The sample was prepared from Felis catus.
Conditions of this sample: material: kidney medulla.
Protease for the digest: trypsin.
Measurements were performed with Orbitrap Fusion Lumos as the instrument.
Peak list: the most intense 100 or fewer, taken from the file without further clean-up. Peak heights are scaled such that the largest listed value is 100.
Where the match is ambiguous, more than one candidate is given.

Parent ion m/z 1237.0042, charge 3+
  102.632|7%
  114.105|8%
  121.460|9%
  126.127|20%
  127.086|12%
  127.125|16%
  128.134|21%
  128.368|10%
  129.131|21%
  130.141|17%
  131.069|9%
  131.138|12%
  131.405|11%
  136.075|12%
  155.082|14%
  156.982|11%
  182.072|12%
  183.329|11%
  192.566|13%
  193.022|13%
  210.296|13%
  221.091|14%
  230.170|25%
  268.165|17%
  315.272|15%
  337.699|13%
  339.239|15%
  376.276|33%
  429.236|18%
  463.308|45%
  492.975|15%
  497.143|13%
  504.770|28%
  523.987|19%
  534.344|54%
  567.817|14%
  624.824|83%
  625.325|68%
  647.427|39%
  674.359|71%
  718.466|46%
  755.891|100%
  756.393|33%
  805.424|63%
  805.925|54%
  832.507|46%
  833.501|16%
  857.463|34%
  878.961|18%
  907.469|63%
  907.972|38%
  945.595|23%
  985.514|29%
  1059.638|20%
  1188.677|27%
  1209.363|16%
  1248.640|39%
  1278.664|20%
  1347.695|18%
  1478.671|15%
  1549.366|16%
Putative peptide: (tmt)-NLREDYLDVYVFGVGPLVNQENINALASK(tmt) (prob. 99%)
Formula: C162[13C]8H268N40[15N]2O50 | Monoisotopic mass: 3707.9929 Da | Precursor error: -0.6 ppm | Bonds covered: 17 of 28 | Neutral mass: 3707.991 Da
Peak annotations: 376.28 [y1], 463.31 [y2], 534.34 [y3], 647.43 [y4], 718.47 [y5], 832.51 [y6], 945.60 [y7], 1059.64 [y8], 1188.68 [y9], 857.46 [b5], 429.24 [b5(2+)], 1248.64 [b8], 624.82 [b8(2+)], 674.36 [b9(2+)], 755.89 [b10(2+)], 805.42 [b11(2+)], 878.96 [b12(2+)], 907.47 [b13(2+)], 985.51 [b15(2+)], 127.09 [internal-GP-CO], 155.08 [internal-GP], 268.17 [internal-GPL], 136.08 [imm(Y)], 230.17 [cleaved tag], 126.13 [reporter], 127.13 [reporter], 128.13 [reporter], 129.13 [reporter], 130.14 [reporter], 131.14 [reporter], 625.33 [b8(2+) 13C], 756.39 [b10(2+) 13C], 805.93 [b11(2+) 13C], 907.97 [b13(2+) 13C]